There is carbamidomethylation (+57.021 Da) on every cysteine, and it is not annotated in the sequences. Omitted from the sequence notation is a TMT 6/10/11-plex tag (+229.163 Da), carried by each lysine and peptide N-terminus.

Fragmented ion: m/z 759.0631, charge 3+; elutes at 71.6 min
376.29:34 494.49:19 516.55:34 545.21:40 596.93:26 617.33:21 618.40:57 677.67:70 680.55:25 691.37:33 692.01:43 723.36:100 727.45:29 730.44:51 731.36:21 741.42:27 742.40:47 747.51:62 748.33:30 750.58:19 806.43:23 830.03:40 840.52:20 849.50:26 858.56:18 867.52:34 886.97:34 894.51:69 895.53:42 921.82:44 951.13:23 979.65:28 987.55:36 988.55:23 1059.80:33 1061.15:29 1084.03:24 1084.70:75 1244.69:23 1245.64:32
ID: SGEGGLQELSGHFENQK - firm
Theoretical neutral mass: 2274.1646 Da
Share of listed intensity explained: 40%
Backbone bonds with an ion: 8 of 16
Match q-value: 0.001
From protein: Drebrin (DBN1, Q16643)
Residues: 46-62
Organism: Homo sapiens
Measured neutral mass: 2274.167 Da
Peptide ends: one end was not made by the enzyme
Stretches of unproven order: S1-G5, Q7-E8, L9-G11, N15-Q16
Identified fragments:
mz,ion
376.29,y1
618.40,y3
747.51,y4
894.51,y5
617.33,b5
730.44,b6
987.55,b8
494.49,b8^2
1244.69,b11
691.37,b12^2
849.50,y13-H2O^2
840.52,b7-H2O
858.56,b7 or y13^2
731.36,b6 13C
748.33,y4 13C
895.53,y5 13C
988.55,b8 13C

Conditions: The sample derives from Homo sapiens. Recorded for this sample: run type: fraction series; strain: Jurkat; material: cells; health: T-cell acute lymphoblastic leukemia cell line; time: 4 hours; tmt channels: vehicle (DMSO) x3, ALV1 1 µM, ALV2 1 µM; fraction: 9. The proteins underwent trypsin digestion. The spectra come from Orbitrap Fusion Lumos, and fragmentation was by CID. MS2 resolution: low (0.5 m/z tolerance).